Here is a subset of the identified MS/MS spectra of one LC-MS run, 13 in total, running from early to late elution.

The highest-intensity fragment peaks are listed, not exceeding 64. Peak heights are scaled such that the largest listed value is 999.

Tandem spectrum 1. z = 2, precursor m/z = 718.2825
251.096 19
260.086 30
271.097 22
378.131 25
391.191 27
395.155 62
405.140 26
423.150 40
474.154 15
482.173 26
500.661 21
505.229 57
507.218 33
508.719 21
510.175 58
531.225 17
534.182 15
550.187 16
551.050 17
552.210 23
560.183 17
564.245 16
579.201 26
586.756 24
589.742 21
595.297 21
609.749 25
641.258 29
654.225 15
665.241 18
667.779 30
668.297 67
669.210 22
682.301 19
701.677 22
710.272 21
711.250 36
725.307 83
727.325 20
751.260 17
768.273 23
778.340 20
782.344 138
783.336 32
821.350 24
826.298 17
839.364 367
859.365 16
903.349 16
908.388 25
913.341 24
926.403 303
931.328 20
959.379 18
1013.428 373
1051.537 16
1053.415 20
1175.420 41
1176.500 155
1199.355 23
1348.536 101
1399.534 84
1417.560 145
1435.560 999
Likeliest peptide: SGDYSSGGGYGGESR
Assignment confidence: 0.99
Explained peaks: 1435.560 prec+ | 1013.428 y11+ | 839.364 y9+ | 926.403 y10+ | 1176.500 y12+ | 782.344 y8+ | 1348.536 y14+ | 725.307 y7+ | 668.297 y6+ | 395.155 a4+ | 510.175 b5+ | 505.229 y5+ | 423.150 b4+ | 711.250 b8+ | 507.218 y11++ | 260.086 b3+ | 391.191 y3+ | 405.140 b4-H2O+ | 579.201 b6-H2O+ | 908.388 y10-H2O+ | 913.341 b10-H2O+ | 821.350 y9-H2O+ | 768.273 b9+ | 931.328 b10+ | 903.349 a10+ | 654.225 b7+

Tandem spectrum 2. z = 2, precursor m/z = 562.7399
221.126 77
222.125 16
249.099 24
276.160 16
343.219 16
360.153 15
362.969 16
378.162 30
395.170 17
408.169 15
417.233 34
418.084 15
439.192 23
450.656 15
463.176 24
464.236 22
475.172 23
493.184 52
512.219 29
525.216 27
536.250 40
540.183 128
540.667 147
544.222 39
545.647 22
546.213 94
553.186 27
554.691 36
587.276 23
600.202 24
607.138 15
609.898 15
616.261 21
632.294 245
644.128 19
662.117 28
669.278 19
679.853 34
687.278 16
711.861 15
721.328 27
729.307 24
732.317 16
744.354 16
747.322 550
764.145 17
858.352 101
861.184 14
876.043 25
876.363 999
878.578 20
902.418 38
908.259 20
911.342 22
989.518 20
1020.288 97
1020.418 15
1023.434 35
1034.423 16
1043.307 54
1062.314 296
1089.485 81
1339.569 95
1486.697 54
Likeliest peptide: TFEDAPDSSR
Assignment confidence: 0.90
Explained peaks: 876.363 y8+ | 747.322 y7+ | 632.294 y6+ | 858.352 y8-H2O+ | 546.213 b5-H2O+ | 221.126 a2+ | 493.184 b4+ | 1023.434 y9+ | 378.162 b3+ | 512.219 y9++ | 463.176 int FEDA | 729.307 y7-H2O+ | 475.172 b4-H2O+ | 360.153 b3-H2O+

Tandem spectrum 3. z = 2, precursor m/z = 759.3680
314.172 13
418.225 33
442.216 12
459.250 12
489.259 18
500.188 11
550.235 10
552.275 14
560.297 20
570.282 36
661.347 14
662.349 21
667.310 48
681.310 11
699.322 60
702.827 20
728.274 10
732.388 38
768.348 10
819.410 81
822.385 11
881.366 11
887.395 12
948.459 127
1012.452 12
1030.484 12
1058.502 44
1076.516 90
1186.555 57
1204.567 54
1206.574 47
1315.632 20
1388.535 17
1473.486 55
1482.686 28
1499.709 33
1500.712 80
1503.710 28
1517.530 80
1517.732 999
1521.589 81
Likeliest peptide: LAEQQESATAAAEAK
Assignment confidence: 0.99
Explained peaks: 1517.732 prec+ | 948.459 y10+ | 1076.516 y11+ | 819.410 y9+ | 699.322 b6+ | 1186.555 y12-H2O+ | 1204.567 y12+ | 667.310 y13++ | 1058.502 y11-H2O+ | 732.388 y8+ | 570.282 b5+ | 418.225 y4+ | 560.297 y6+ | 702.827 y14++ | 489.259 y5+ | 552.275 b5-H2O+ | 661.347 y7+ | 314.172 b3+ | 1012.452 b10-NH3+ | 681.310 b6-H2O+ | 768.348 b7-H2O+

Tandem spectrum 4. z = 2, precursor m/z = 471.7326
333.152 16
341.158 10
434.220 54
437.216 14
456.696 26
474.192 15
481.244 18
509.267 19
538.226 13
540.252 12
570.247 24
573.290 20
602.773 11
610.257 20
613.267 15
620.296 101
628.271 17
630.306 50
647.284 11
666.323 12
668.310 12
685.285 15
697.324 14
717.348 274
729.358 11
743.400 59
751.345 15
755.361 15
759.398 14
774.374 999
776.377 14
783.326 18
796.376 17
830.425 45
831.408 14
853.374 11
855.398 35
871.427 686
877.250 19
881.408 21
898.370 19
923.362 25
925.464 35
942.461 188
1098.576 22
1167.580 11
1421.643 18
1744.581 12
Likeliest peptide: APGPWTGEK
Assignment confidence: 0.99
Explained peaks: 774.374 y7+ | 871.427 y8+ | 717.348 y6+ | 942.461 prec+ | 620.296 y5+ | 434.220 y4+ | 474.192 int WTGE | 341.158 int GPW

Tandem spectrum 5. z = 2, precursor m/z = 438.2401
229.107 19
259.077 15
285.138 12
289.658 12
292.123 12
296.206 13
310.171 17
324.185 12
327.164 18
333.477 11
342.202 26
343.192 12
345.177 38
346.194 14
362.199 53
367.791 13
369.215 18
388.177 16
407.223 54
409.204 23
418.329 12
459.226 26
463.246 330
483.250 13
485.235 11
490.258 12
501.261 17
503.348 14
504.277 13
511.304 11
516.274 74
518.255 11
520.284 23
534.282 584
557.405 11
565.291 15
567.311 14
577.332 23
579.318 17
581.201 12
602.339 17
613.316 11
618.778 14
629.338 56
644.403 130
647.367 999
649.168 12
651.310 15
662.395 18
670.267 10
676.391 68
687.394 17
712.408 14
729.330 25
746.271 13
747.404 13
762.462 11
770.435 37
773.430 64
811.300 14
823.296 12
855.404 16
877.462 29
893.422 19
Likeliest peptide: DLLATTNK
Assignment confidence: 0.95
Explained peaks: 647.367 y6+ | 534.282 y5+ | 463.246 y4+ | 516.274 y5-H2O+ | 362.199 y3+ | 345.177 y3-NH3+ | 342.202 b3+ | 388.177 int ATTN | 324.185 y6++

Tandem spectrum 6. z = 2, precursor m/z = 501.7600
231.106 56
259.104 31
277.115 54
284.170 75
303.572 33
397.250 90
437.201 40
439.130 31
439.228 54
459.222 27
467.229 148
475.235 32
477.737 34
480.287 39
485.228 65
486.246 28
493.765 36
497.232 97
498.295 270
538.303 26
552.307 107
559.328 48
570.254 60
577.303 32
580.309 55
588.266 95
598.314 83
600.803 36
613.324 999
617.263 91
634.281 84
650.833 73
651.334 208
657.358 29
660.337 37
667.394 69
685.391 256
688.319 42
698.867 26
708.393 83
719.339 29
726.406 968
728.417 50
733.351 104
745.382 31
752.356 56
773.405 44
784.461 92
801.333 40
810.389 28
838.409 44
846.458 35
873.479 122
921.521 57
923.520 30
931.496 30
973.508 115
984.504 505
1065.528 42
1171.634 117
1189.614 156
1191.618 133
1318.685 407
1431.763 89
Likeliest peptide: EFIDTLHK
Assignment confidence: 0.99
Explained peaks: 613.324 y5+ | 726.406 y6+ | 498.295 y4+ | 873.479 y7+ | 588.266 b5-H2O+ | 397.250 y3+ | 708.393 y6-H2O+ | 284.170 y2+ | 277.115 b2+ | 838.409 b7-H2O+ | 480.287 y4-H2O+ | 259.104 b2-H2O+ | 719.339 b6+
Likely also present: ALQDGPHVVVGTPGR (3+, m/z 501.60): 485.228 b5+ | 685.391 y7+ | 784.461 y8+ | 921.521 y9+ | 1431.763 y14+

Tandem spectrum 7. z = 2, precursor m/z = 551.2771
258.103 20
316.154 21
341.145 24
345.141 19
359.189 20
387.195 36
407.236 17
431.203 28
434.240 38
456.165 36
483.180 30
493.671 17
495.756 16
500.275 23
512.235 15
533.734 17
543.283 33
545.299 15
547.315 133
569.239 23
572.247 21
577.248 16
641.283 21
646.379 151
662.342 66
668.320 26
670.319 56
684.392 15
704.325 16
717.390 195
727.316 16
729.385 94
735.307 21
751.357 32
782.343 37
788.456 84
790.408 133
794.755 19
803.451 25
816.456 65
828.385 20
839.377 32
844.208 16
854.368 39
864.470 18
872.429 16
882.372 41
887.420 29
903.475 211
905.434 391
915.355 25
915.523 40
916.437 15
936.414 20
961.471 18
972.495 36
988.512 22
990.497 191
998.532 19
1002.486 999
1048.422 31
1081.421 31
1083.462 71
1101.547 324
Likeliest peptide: VPDQDITWK
Assignment confidence: 0.99
Explained peaks: 1002.486 y8+ | 905.434 y7+ | 1101.547 prec+ | 547.315 y4+ | 790.408 y6+ | 662.342 y5+ | 434.240 y3+ | 387.195 y6-NH3++ | 751.357 b7-H2O+ | 887.420 y7-H2O+ | 668.320 b6+ | 341.145 int PDQ

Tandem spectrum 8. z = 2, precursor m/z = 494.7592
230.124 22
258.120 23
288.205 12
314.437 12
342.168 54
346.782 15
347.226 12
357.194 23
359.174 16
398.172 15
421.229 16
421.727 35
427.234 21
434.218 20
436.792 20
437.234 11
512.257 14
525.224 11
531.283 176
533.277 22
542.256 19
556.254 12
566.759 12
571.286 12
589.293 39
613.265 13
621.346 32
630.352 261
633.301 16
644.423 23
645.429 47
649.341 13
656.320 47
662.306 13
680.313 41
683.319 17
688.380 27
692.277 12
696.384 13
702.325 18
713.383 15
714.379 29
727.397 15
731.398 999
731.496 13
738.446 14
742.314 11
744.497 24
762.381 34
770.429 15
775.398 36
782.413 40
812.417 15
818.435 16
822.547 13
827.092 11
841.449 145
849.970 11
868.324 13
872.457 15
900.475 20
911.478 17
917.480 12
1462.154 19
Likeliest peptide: AWTVNELR
Assignment confidence: 0.99
Explained peaks: 731.398 y6+ | 630.352 y5+ | 531.283 y4+ | 714.379 y6-NH3+ | 357.194 y6-H2O++ | 258.120 b2+ | 230.124 a2+ | 683.319 b6-H2O+ | 359.174 b3+ | 713.383 y6-H2O+ | 288.205 y2+ | 917.480 y7+

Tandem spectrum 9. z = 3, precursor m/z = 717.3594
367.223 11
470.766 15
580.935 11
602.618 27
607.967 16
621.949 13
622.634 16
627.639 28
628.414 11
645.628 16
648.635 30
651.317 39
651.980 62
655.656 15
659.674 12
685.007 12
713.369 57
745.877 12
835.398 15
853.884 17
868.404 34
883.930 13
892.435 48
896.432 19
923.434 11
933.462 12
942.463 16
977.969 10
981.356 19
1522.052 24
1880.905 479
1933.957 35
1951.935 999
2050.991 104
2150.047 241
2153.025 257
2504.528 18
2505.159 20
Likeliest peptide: VVAPNGEELDADKVPNFHAK
Assignment confidence: 0.90
Explained peaks: 1951.935 y18+ | 1880.905 y17+ | 2050.991 y19+ | 713.369 y6+ | 892.435 y16++ | 651.317 y18+++ | 1933.957 y18-H2O+ | 627.639 y17+++ | 470.766 y8++ | 835.398 y15++ | 883.930 y16-NH3++

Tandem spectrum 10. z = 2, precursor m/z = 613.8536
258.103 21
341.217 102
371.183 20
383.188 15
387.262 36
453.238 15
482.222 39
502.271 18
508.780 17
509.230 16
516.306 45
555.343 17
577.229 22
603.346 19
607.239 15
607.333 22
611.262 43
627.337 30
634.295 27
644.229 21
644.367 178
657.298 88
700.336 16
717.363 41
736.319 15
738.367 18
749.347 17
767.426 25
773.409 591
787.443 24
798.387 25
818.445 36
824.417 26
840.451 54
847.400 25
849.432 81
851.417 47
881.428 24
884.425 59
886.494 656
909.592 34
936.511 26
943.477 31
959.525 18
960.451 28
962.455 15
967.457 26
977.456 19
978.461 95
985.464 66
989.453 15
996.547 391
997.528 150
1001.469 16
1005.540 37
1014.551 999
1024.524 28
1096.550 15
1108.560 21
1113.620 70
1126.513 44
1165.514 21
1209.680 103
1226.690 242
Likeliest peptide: LVQLEQELVR
Assignment confidence: 0.99
Explained peaks: 1014.551 y8+ | 886.494 y7+ | 773.409 y6+ | 996.547 y8-H2O+ | 644.367 y5+ | 997.528 y8-NH3+ | 341.217 b3+ | 1113.620 y9+ | 840.451 b7+ | 516.306 y4+ | 627.337 y5-NH3+

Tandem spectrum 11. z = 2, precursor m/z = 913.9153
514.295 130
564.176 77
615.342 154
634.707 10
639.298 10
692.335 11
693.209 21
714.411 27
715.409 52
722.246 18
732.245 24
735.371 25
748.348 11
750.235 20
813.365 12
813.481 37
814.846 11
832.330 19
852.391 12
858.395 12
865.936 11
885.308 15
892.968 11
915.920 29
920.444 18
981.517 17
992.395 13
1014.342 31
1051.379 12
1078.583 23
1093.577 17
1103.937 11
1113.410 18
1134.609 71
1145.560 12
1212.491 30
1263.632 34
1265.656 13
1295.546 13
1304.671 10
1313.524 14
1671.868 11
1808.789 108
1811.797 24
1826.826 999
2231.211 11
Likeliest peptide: MMDGEEGYTVVTPLER
Assignment confidence: 0.90
Explained peaks: 1826.826 prec+ | 615.342 y5+ | 514.295 y4+ | 564.176 b5+ | 1134.609 y10+ | 813.481 y7+ | 1263.632 y11+ | 1014.342 b9+ | 1212.491 b11+ | 714.411 y6+ | 732.245 b7-H2O+ | 693.209 b6+ | 750.235 b7+ | 722.246 a7+ | 1113.410 b10+ | 1313.524 b12+ | 1295.546 b12-H2O+

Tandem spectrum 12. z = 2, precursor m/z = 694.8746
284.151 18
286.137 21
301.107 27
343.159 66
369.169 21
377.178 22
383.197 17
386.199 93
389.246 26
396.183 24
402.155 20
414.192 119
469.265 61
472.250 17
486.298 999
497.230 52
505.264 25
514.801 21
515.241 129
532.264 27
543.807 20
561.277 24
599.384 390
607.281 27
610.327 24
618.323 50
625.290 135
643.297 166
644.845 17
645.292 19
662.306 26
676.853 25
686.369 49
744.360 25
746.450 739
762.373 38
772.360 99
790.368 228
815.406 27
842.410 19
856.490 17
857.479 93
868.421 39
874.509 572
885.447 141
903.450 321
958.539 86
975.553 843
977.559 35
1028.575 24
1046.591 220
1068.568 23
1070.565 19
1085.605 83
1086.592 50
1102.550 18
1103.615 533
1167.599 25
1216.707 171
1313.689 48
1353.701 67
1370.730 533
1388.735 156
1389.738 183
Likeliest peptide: GDIGATQFIPTLR
Assignment confidence: 0.99
Explained peaks: 486.298 y4+ | 975.553 y8+ | 746.450 y6+ | 874.509 y7+ | 1103.615 y10+ | 599.384 y5+ | 903.450 b9+ | 790.368 b8+ | 1046.591 y9+ | 1389.738 prec+ isotope | 1216.707 y11+ | 643.297 b7+ | 1388.735 prec+ | 885.447 b9-H2O+ | 625.290 b7-H2O+ | 515.241 b6+ | 414.192 b5+ | 772.360 b8-H2O+ | 386.199 a5+ | 857.479 y7-NH3+ | 958.539 y8-NH3+ | 1085.605 y10-H2O+ | 343.159 b4+ | 497.230 b6-H2O+ | 1086.592 y10-NH3+ | 686.369 prec-NH3++ | 762.373 a8+ | 389.246 y3+ | 1028.575 y9-H2O+ | 396.183 b5-H2O+ | 377.178 int TQF | 286.137 b3+ | 856.490 y7-H2O+

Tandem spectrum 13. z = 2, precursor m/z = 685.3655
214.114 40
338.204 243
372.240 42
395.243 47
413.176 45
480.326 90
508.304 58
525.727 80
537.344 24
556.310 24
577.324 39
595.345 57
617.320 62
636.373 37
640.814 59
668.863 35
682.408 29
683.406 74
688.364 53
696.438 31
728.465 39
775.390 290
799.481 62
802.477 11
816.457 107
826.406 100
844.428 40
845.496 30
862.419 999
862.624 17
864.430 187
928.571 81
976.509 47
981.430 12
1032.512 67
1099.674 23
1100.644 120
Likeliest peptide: [Gln->pyro-Glu]-QLLGISSADDIVR
Assignment confidence: 0.90
Explained peaks: 862.419 y8+ | 775.390 y7+ | 338.204 b3+ | 1032.512 y10+ | 617.320 y5+ | 508.304 b5+ | 595.345 b6+ | 688.364 y6+ | 844.428 y8-H2O+ | 577.324 b6-H2O+

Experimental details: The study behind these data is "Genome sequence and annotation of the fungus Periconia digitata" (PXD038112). The sample comes from Periconia digitata. Sample conditions: strain: Y3 (CNCM I-4278); material: mycelium. Digestion of the proteins employed trypsin. Tandem mass spectra were obtained on timsTOF Pro.